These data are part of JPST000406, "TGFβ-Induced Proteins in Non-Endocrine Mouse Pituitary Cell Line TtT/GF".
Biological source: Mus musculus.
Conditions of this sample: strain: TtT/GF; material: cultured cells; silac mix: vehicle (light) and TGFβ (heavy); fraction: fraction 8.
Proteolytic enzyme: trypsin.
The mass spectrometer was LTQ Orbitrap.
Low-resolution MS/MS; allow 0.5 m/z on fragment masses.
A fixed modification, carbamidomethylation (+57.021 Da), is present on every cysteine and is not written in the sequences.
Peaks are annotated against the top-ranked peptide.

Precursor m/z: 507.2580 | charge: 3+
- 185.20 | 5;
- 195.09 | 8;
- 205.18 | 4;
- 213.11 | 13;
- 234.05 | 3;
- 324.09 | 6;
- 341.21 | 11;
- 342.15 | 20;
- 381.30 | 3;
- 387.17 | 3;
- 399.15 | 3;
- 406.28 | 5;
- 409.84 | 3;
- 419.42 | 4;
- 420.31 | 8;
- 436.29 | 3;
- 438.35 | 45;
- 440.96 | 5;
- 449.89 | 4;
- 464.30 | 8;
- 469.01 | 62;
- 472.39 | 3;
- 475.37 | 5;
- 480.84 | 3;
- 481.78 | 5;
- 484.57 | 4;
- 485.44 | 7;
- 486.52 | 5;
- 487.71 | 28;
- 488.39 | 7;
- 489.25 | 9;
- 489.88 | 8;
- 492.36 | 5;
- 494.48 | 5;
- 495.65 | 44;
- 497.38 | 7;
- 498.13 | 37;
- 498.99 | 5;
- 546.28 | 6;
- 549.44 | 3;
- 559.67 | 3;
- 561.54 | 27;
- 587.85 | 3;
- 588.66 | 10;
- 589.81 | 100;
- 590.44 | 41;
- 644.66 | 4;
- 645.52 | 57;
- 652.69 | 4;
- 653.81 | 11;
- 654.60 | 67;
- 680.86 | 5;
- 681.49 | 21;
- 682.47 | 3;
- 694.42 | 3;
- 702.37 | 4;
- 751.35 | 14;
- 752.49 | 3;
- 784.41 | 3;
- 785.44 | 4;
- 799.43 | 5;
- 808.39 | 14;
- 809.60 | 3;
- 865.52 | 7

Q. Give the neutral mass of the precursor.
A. In daltons, 1518.752, from (m/z − 1.00728) × 3.

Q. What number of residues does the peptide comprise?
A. It contains 14 residues.

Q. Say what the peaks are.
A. 485.44 -> y4, 681.49 -> y6, 341.21 -> y6^2, 409.84 -> y7^2, 438.35 -> y8^2, 487.71 -> y9^2, 561.54 -> y10^2, 589.81 -> y11^2, 654.60 -> y12^2, 213.11 -> b2, 342.15 -> b3, 399.15 -> b4, 546.28 -> b5, 702.37 -> b7, 420.31 -> b8^2, 469.01 -> b9^2, 195.09 -> b2-18, 185.20 -> a2, 645.52 -> b6 or y12-18^2, 682.47 -> y6 M+1

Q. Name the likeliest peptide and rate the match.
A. DPEGFVGHPVNAFK(+6.02)
Reliability: confident

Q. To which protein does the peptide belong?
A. Prolyl 4-hydroxylase subunit alpha-1 (P4ha1, Q60715), residues 73 to 86.

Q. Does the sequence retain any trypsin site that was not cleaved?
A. The peptide contains none.

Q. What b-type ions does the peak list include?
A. b2, b3, b4, b5, b7, b8 and b9.